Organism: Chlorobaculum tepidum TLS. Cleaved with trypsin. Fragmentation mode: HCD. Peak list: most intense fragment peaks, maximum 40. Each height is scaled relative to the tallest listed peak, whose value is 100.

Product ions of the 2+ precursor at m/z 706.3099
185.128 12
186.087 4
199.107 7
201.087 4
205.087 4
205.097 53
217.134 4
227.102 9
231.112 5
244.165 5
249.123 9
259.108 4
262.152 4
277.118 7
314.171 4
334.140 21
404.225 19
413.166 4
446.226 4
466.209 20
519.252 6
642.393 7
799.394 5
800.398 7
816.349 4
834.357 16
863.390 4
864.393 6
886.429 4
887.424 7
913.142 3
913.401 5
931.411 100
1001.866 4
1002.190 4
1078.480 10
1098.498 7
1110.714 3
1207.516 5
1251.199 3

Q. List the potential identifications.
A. GFEFPEGEDAASR [almost certain, 99%]

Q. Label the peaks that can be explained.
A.
262.152,y2
404.225,y4
519.252,y5
834.357,y8
931.411,y9
466.209,y9²⁺
1078.480,y10
1207.516,y11
205.097,b2
334.140,b3
816.349,y8-H2O
913.401,y9-H2O
199.107,int. PE-CO
227.102,int. PE
249.123,int. FE-CO
259.108,int. FE-H2O
277.118,int. FE
413.166,int. PEGE

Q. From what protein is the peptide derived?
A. RecBCD enzyme subunit RecC (recC, Q8KDI2), residues 714 to 726.

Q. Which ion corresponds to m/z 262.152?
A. m/z 262.152, ion y2, the last 2 residues (SR), charge 1+.

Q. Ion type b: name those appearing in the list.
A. b2 and b3.

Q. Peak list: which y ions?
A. y2, y4, y5, y8, y9, y10 and y11.